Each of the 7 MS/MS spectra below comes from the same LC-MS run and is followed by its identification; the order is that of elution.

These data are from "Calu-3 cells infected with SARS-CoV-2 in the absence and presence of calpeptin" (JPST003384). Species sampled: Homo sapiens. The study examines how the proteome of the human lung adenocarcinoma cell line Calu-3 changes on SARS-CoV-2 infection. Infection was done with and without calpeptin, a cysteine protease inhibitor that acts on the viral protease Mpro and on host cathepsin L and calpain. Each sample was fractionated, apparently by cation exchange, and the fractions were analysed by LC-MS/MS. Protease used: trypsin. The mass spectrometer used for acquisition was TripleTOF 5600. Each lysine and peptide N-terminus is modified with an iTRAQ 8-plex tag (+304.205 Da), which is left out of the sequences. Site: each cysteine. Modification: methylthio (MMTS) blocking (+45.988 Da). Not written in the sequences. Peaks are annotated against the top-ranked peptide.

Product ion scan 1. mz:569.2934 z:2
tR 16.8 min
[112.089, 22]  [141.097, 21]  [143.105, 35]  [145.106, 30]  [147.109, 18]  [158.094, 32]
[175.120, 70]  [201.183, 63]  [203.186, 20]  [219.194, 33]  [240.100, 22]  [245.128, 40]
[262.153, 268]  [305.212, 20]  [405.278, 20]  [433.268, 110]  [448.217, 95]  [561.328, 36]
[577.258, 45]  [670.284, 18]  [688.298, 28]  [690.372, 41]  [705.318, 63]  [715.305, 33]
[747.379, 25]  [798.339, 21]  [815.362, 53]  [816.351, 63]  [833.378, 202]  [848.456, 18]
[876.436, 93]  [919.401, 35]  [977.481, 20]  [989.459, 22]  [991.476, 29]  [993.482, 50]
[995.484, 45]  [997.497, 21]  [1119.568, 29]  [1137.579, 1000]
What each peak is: 175.120 y1+, 262.153 y2+, 448.217 y4+, 577.258 y5+, 705.318 y6+, 433.268 b1+, 561.328 b2+, 690.372 b3+, 747.379 b4+, 876.436 b5+, 158.094 y1-NH3+, 245.128 y2-NH3+, 688.298 y6-NH3+, 405.278 a1+, 1137.579 precursor+, 305.212 intact tag
Rank 1: QQEGESR - 99%
Mods: only the fixed ones; Elemental formula: C38[13C]7H76N15[15N]O18; Precursor mass error: -0.5 ppm; Neutral mass: 1136.572 Da

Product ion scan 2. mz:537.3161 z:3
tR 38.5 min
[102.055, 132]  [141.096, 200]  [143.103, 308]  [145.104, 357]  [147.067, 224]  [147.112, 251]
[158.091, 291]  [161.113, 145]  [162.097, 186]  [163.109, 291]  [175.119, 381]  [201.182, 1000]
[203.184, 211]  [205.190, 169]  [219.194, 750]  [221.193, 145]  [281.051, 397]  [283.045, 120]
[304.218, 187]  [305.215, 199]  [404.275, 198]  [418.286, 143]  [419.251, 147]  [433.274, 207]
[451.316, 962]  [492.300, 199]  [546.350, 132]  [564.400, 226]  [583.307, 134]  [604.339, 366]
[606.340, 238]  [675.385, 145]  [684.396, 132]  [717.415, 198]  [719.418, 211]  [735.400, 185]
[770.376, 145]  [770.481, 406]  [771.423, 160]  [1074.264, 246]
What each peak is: 451.316 y1+, 564.400 y2+, 419.251 b1+, 604.339 b3+, 717.415 b4+, 102.055 imm(E)
Rank 1: NQGIEEALK - 99%
Mods: only the fixed ones; Elemental formula: C56[13C]14H120N18[15N]2O22; Precursor mass error: -2.0 ppm; Neutral mass: 1608.926 Da

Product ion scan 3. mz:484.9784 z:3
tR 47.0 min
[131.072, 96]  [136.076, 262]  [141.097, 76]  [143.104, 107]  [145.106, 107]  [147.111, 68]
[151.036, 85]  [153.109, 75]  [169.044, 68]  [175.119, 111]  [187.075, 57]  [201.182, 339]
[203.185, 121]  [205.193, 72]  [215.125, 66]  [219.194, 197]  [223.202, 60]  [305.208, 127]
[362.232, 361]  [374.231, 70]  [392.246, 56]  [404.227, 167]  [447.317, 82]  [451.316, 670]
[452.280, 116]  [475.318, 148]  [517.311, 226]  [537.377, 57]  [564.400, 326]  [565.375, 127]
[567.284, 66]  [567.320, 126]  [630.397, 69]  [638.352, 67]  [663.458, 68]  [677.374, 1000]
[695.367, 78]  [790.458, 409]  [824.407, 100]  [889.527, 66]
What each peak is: 451.316 y1+, 564.400 y2+, 362.232 b1+, 475.318 b2+, 677.374 b4+, 790.458 b5+, 889.527 b6+, 447.317 a2+
Rank 1: GISDLVLK - 99%
Mods: only the fixed ones; Elemental formula: C52[13C]14H117N15[15N]2O18; Precursor mass error: -2.7 ppm; Neutral mass: 1451.913 Da

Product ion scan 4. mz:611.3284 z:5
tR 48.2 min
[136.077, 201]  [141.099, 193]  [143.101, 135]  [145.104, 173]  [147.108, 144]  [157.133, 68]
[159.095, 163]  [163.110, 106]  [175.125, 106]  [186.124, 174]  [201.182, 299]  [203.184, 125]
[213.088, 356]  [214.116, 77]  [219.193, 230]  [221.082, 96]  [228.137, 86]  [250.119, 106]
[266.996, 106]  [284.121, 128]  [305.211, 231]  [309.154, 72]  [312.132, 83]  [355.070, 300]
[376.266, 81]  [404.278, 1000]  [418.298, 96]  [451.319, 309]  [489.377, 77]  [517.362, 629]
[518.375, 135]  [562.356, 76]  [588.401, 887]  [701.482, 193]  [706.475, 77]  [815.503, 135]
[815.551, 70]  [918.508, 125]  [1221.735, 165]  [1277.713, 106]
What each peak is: 706.475 y3+, 1277.713 y8+, 404.278 b1+, 517.362 b2+, 588.401 b3+, 701.482 b4+, 186.124 int. NV-CO, 214.116 int. NV, 284.121 int. PDA, 136.077 imm(Y), 305.211 intact tag
Rank 1: VIAINVDDPDAANYNDINDVKR - 90%
Mods: only the fixed ones; Elemental formula: C118[13C]14H214N36[15N]2O44; Precursor mass error: -1.0 ppm; Neutral mass: 3051.606 Da

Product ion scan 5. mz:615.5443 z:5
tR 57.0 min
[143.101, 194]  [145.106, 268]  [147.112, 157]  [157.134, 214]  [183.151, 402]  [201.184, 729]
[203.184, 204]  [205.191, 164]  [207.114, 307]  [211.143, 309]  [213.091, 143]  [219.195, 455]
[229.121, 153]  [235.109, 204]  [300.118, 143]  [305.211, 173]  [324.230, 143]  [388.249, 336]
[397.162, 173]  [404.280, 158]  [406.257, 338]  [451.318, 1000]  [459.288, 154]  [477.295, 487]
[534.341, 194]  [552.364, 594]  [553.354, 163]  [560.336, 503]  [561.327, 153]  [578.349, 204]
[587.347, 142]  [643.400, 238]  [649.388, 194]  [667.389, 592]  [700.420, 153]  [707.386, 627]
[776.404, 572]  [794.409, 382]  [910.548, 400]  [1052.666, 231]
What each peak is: 451.318 y1+, 552.364 y2+, 667.389 y3+, 406.257 b1+, 477.295 b2+, 578.349 b3+, 707.386 b4+, 794.409 b5+, 649.388 y3-H2O+, 459.288 b2-H2O+, 560.336 b3-H2O+, 776.404 b5-H2O+, 207.114 int. SF-CO, 211.143 int. PI, 235.109 int. SF, 300.118 int. SDP, 305.211 intact tag
Rank 1: TATESFASDPILYRPVAVALDTK - 90%
Mods: only the fixed ones; Elemental formula: C125[13C]14H225N33[15N]2O42; Precursor mass error: -3.4 ppm; Neutral mass: 3072.685 Da

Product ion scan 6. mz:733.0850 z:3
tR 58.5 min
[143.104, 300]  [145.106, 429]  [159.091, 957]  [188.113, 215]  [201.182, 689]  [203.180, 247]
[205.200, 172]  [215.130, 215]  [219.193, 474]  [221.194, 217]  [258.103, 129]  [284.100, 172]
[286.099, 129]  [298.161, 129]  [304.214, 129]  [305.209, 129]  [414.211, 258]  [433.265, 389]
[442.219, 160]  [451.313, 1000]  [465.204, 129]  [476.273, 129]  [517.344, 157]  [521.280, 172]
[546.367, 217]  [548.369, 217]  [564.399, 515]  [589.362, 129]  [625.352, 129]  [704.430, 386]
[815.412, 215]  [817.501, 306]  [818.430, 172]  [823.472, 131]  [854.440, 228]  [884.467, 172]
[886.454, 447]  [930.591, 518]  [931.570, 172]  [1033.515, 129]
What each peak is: 451.313 y1+, 854.440 y5+, 433.265 b1+, 704.430 b4+, 817.501 b5+, 930.591 b6+, 414.211 int. LWN, 159.091 imm(W), 305.209 intact tag
Rank 1: QITGLLWNLSSNDK - 90%
Mods: only the fixed ones; Elemental formula: C84[13C]14H161N25[15N]2O29; Precursor mass error: -1.5 ppm; Neutral mass: 2196.233 Da

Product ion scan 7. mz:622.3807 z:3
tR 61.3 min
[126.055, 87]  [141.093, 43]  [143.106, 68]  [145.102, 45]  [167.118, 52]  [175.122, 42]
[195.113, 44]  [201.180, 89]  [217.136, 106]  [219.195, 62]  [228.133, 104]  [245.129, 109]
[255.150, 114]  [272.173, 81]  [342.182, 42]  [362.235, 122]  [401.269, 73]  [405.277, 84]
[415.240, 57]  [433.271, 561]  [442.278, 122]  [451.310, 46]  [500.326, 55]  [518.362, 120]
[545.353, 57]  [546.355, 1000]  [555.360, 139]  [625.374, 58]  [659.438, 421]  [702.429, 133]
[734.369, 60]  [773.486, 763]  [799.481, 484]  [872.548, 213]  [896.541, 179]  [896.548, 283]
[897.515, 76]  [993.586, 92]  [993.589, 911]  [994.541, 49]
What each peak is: 175.122 y1+, 272.173 y2+, 442.278 y4+, 555.360 y5+, 702.429 y6+, 799.481 y7+, 896.541 y8+, 993.589 y9+, 362.235 b1+, 433.271 b2+, 546.355 b3+, 659.438 b4+, 773.486 b5+, 872.548 b6+, 255.150 y2-NH3+, 405.277 a2+, 518.362 a3+, 167.118 int. PP-CO, 195.113 int. PP, 217.136 int. PF-CO, 228.133 int. IN, 245.129 int. PF, 342.182 int. PPF, 625.374 int. PPFLGL
Rank 1: GALINVPPPFLGLPR - 99%
Mods: only the fixed ones; Elemental formula: C82[13C]7H145N22[15N]O20; Precursor mass error: -2.1 ppm; Neutral mass: 1864.120 Da